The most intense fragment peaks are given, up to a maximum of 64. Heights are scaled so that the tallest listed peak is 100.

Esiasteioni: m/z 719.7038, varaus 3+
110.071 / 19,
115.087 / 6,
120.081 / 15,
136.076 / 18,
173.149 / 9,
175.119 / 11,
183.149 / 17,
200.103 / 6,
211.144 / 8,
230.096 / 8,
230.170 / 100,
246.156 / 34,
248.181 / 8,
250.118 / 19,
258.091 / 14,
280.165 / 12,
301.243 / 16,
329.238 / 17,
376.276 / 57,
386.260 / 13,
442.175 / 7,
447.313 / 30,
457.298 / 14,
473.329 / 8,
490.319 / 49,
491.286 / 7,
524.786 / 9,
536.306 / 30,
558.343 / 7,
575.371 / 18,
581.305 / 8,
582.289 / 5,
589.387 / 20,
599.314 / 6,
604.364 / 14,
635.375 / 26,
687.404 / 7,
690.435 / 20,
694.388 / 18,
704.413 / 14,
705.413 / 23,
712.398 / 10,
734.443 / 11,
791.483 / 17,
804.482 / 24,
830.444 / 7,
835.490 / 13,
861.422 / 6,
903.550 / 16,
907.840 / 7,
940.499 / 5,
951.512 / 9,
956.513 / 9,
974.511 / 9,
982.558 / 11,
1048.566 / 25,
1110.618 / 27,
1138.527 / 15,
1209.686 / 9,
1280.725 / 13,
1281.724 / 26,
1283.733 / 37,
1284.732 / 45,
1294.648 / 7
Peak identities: 376.276 is y1 +K[+229.1629], 447.313 is y2 +A, 575.371 is y3 +Q, 704.413 is y4 +E, 940.499 is y15++, 1138.527 is b10, 558.343 is y3-NH3, 250.118 is a2, 120.081 is imm. F, 136.076 is imm. Y, 230.170 is intact tag
Proposed peptide: NYTGDRLNFGLAMEQAK[+229.1629]
Match confidence: highly likely, 90%
Theoretical neutral mass: 2156.0887 Da
Precursor mass error: +0.4 ppm
Cleavages seen: 6 of 16
Protein: Triokinase/FMN cyclase (Tkfc, Q8VC30)
Location: 110-126
Organism: Mus musculus

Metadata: Species of origin: Mus musculus. Recorded for this sample: strain: C57BL/6N; sex: male and female mixed in TMT set. For digestion, trypsin was used. The spectra come from Orbitrap Exploris 240, and fragmentation was by HCD.